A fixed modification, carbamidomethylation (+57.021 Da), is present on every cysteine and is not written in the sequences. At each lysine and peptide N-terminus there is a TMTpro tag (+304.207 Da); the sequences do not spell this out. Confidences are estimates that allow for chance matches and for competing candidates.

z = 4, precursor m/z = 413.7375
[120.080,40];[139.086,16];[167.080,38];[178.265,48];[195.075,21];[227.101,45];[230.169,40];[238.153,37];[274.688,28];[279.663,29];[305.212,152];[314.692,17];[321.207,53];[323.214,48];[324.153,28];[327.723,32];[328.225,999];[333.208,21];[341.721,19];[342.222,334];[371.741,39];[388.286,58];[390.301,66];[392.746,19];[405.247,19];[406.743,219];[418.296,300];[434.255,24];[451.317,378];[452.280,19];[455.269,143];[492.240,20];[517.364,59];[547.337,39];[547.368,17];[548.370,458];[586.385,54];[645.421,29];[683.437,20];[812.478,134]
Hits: {"LVS[Phospho]PEPPPK": "99%"}
Mods: phosphorylation on S3
Chemical formula: C61[13C]14H125N12[15N]4O22P
Monoisotopic mass: 1650.9243 Da
Precursor error: -2.1 ppm
Share of listed intensity explained: 43%
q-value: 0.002
Neutral mass: 1650.921 Da
Residues whose order the peaks leave open: S3-E5
Peak identities: y1 (451.317); y2 (548.370); y2²⁺ (274.688); y3 (645.421); y3²⁺ (323.214); y4²⁺ (371.741); b1 (418.296); b2 (517.364); b3-H3PO4 (586.385); b4-H3PO4 (683.437); b5-H3PO4 (812.478); a1 (390.301); internal PEP (324.153); cleaved tag (305.212)

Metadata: Recorded for this sample: fraction: 1. Enzymatic digestion was performed using trypsin. Tandem mass spectra were obtained by HCD.